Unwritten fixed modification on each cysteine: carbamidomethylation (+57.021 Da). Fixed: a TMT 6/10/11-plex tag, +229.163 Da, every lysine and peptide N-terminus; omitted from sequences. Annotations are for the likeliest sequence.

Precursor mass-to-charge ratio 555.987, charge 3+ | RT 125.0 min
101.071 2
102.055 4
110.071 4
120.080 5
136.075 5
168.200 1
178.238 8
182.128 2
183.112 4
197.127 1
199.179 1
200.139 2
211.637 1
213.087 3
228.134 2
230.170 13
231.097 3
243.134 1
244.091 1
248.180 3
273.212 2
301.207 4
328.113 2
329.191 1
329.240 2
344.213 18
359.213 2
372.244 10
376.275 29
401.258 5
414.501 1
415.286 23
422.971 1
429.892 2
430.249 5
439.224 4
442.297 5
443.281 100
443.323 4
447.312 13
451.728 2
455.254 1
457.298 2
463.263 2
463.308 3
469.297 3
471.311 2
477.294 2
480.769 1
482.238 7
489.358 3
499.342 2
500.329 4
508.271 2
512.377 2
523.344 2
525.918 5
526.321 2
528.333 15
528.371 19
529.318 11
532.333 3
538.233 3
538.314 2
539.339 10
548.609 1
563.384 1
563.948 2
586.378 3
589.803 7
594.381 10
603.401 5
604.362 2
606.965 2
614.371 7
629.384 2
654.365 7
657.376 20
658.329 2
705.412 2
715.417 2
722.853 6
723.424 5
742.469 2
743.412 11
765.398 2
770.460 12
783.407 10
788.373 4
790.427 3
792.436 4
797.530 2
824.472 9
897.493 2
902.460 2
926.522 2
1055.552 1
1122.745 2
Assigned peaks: {"y1": 376.275, "y2": 539.339, "y3": 654.365, "y4": 783.407, "b1": 359.213, "b2": 430.249, "b3": 529.318, "b4": 657.376, "b5": 770.460, "y4-H2O": 765.398, "a4": 629.384, "a5": 742.469, "imm. Q": 101.071, "imm. E": 102.055, "imm. Y": 136.075, "tag ion": 230.170}
Likeliest peptide: EAVQLLEDYK
P(correct): 0.99
Chemical formula: C70[13C]8H126N14[15N]2O23
Theoretical neutral mass: 1664.9391 Da
Bond coverage: 9 of 9
Protein match: Sidoreflexin (SFXN5, A0ABI7XKP7)
Neutral mass: 1664.939 Da
Order not shown by the fragments: none

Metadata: Derived from Felis catus. Sample details: material: kidney medulla. Enzyme: trypsin. Source instrument: Orbitrap Fusion Lumos.